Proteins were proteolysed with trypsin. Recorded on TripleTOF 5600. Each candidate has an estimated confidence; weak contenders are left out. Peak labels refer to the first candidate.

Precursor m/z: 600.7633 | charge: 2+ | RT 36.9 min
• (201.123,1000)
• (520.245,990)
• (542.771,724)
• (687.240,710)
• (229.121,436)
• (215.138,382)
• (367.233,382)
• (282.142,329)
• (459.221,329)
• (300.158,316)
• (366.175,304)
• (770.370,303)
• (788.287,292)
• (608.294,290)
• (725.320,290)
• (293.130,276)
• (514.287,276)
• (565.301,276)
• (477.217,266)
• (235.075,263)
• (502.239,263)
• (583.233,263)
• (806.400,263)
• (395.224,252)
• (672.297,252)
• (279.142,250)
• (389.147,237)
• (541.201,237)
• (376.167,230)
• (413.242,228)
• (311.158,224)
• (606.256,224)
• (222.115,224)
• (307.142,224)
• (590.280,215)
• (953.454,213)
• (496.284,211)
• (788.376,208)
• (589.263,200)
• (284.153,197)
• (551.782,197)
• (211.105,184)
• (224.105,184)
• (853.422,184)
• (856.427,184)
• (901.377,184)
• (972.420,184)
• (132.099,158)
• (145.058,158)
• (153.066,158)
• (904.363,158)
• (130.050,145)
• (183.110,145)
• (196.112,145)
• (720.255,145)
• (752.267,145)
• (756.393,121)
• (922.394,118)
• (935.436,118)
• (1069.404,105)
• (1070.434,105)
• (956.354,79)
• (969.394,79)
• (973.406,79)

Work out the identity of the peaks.
201.123: a(2)+, 211.105: b(2)-H2O+, 215.138: y(2)-CH4SO+, 229.121: b(2)+, 235.075: int(SM[+15.9949]), 279.142: y(2)+, 282.142: b(3)-H2O+, 300.158: b(3)+, 366.175: y(3)+, 395.224: b(4)-H2O+, 413.242: b(4)+, 496.284: b(5)-H2O+, 502.239: y(5)-H2O+, 514.287: b(5)+, 520.245: y(5)+, 551.782: precursor-H3PO4++, 589.263: y(6)-H3PO4+, 687.240: y(6)+, 788.287: y(7)+, 901.377: y(8)+, 904.363: b(9)-H2O+, 922.394: b(9)+, 972.420: y(9)+

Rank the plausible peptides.
EVALTS[+79.9663]PGSM[+15.9949]L
Match confidence: fairly high
Runners-up: n/a

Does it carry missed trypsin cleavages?
Count: 0.

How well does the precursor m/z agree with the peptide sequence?
A theoretical m/z of 600.7645 puts the error at -2.0 ppm.